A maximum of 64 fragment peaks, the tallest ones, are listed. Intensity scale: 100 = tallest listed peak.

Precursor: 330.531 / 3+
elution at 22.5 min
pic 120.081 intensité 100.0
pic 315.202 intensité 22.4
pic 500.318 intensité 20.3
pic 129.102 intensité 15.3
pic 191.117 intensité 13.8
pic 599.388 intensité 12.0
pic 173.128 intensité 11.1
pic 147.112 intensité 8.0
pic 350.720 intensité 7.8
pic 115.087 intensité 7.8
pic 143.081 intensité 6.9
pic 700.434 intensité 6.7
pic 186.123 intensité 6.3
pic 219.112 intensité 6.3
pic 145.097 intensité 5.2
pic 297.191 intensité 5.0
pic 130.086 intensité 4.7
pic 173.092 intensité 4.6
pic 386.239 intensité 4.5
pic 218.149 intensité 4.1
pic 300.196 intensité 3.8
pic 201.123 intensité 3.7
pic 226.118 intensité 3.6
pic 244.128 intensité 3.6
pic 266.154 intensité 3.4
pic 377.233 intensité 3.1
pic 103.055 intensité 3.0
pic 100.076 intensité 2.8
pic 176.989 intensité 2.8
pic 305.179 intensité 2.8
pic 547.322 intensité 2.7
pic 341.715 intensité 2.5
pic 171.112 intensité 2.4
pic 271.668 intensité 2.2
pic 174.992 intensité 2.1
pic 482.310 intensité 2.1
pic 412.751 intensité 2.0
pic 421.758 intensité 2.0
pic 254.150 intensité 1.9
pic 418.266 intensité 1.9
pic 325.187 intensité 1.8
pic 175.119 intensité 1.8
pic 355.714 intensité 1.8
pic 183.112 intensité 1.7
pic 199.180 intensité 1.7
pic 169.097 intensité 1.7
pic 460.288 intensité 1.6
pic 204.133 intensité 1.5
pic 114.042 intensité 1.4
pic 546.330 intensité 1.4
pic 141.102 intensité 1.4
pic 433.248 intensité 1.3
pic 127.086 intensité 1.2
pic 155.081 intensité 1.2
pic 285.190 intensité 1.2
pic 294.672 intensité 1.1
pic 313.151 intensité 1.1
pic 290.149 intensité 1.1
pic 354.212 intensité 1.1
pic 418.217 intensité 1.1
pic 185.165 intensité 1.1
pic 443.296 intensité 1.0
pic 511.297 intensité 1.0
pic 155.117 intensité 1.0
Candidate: FAATVGKPAK
Match confidence: 99%
Modifications: none
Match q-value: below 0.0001
Observed mass: 988.571 Da
Labelled peaks:
* 115.087 = int(AA-28)
* 120.081 = imm F
* 129.102 = y(1)-18
* 130.086 = y(1)-17
* 141.102 = int(PA-28)
* 143.081 = int(AA)
* 145.097 = int(AT-28)
* 147.112 = y(1)
* 155.081 = int(AT-18)
* 169.097 = int(PA)
* 173.092 = int(AT)
* 186.123 = int(GK)
* 191.117 = a(2)
* 201.123 = y(2)-17
* 218.149 = y(2)
* 219.112 = b(2)
* 226.118 = int(AAT-18)
* 244.128 = int(AAT)
* 285.190 = int(VGK)
* 290.149 = b(3)
* 297.191 = y(3)-18
* 300.196 = y(6)^2
* 315.202 = y(3)
* 341.715 = y(7)-18^2
* 350.720 = y(7)^2
* 354.212 = int(GKPA)
* 377.233 = y(8)-18^2
* 386.239 = y(8)^2
* 412.751 = y(9)-18^2
* 421.758 = y(9)^2
* 443.296 = y(4)
* 500.318 = y(5)
* 599.388 = y(6)
* 700.434 = y(7)

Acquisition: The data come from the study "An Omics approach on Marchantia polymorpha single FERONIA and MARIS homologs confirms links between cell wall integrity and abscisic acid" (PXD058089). The sample derives from Marchantia polymorpha. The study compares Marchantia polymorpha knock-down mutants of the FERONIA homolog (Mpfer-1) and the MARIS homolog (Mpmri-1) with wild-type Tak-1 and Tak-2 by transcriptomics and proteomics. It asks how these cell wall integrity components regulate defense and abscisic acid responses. Recorded for this sample: run type: fraction series; material: thallus with rhizoids; pooled conditions: Tak-1, Tak-2, Mpfer-1, Mpmri-1; extract: strong cation exchange fractionation; fraction: SCX fraction 8. The peptides come from proteins digested with trypsin. Instrument = Q Exactive Plus; fragmentation = HCD.